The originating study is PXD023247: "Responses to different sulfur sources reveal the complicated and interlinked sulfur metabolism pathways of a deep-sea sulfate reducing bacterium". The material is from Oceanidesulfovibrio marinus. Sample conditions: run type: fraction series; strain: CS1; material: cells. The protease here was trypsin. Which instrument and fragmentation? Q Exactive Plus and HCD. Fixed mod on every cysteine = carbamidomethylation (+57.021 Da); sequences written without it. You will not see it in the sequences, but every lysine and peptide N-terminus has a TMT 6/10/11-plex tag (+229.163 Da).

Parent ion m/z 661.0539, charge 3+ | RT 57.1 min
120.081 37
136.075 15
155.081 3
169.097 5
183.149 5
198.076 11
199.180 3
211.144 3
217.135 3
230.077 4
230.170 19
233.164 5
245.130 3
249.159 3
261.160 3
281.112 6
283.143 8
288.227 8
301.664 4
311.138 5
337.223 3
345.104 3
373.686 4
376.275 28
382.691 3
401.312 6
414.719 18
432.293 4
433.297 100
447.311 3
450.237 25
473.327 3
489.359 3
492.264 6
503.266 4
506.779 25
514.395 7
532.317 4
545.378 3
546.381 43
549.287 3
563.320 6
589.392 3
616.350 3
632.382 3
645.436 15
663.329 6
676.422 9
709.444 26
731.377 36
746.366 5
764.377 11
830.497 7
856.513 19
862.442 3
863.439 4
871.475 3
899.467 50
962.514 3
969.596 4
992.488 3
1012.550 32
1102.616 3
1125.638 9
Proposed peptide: TGDIDPAIIFYLGK
P(correct): 99%
Modifications: only the fixed ones
Elemental formula: C88[13C]8H151N17[15N]2O25
Bonds covered: 10 of 13
Source protein: Acetate kinase (ackA, A0A6P1ZHA9)
Observed mass: 1980.140 Da
Explained peaks: 120.081: immonium F; 136.075: immonium Y; 169.097: int PA; 230.170: cleaved tag; 233.164: int IF-CO; 261.160: int IF; 283.143: int FY-CO; 311.138: int FY; 376.275: y1; 433.297: y2; 503.266: b3; 546.381: y3; 616.350: b4; 709.444: y4; 731.377: b5; 856.513: y5; 871.475: a7; 899.467: b7; 969.596: y6; 1012.550: b8; 1125.638: b9